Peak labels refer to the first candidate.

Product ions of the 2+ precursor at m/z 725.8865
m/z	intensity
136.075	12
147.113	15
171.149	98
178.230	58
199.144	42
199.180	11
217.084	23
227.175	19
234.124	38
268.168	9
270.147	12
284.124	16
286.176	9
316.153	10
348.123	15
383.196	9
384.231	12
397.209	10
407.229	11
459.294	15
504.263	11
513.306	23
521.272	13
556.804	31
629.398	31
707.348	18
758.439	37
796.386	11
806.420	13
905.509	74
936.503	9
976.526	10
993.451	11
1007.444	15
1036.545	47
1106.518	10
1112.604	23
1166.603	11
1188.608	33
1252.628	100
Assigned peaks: 147.113 -> y1, 459.294 -> y4, 629.398 -> y6, 758.439 -> y7, 905.509 -> y8, 1036.545 -> y9, 1252.628 -> y11, 199.144 -> b2, 286.176 -> b3, 1106.518 -> b10, 268.168 -> b3-18, 397.209 -> b4-18, 171.149 -> a2, 217.084 -> int SE, 348.123 -> int SEM
Proposed sequence: VVSEMFEGLNVVK 99%
Modified residues: none
Error: +3.2 ppm
Explained intensity: 55%
Backbone bonds with an ion: 9 of 12
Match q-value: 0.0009
Precursor neutral mass: 1449.758 Da
Order taken from the database: G8-L9

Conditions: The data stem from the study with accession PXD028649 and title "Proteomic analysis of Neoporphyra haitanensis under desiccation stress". Species sampled: Pyropia haitanensis. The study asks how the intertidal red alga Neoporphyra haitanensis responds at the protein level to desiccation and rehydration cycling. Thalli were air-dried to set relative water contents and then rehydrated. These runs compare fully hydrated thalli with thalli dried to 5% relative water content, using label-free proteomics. The sample: material: thalli; treatment: hydrated (control). Proteolysis was carried out with trypsin. Data were collected with HCD fragmentation on Orbitrap Fusion Lumos.